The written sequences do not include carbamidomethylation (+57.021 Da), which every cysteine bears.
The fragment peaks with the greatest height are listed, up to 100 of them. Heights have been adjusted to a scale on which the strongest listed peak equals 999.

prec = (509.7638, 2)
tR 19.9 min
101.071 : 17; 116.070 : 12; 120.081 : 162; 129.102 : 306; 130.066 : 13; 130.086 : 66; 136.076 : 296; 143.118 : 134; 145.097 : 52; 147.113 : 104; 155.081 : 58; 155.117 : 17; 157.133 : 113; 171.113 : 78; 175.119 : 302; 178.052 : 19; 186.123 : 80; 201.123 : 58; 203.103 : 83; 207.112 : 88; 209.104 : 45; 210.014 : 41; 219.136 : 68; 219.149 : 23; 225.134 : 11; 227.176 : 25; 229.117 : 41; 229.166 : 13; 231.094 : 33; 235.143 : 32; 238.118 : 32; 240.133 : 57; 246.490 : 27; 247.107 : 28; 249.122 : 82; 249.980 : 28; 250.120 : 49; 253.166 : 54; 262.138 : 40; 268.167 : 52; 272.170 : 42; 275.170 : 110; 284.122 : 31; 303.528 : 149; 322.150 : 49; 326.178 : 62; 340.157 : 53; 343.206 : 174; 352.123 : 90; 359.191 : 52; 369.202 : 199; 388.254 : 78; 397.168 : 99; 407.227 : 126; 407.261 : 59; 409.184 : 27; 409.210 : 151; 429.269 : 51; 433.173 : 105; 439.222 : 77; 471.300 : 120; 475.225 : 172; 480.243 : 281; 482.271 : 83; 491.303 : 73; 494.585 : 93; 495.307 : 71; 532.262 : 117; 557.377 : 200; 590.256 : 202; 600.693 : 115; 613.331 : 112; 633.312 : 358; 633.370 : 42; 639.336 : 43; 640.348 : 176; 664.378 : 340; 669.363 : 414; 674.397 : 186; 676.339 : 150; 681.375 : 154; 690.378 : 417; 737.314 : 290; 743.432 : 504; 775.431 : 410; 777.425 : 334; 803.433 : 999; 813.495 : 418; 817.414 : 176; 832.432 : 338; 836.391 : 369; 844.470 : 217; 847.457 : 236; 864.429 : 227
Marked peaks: 147.113 -> y(1) +K; 262.138 -> y(2) +D; 409.210 -> y(3) +F; 480.243 -> y(4) +A; 690.378 -> y(6) +PI; 777.425 -> y(7) +S; 155.081 -> b(2) +GP; 129.102 -> y(1)-H2O; 130.086 -> y(1)-NH3; 120.081 -> imm(F)
Top candidate: GPSSPIAFDK [90%]
Chemical formula: C46H71N11O15
Precursor error: -0.1 ppm
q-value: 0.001
Protein's organism: Chlamydomonas reinhardtii
Measured neutral mass: 1017.513 Da
Residues whose order the peaks leave open: G1-P2, P5-I6

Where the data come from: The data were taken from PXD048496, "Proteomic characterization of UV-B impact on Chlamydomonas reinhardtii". Organism of origin: Chlamydomonas reinhardtii. Experimental condition: material: cells, membrane-enriched pellet; treatment: UV-B; time: 16 h; medium: High Salt Medium. The peptides come from proteins digested with trypsin. Mass spectrometer: Q Exactive HF.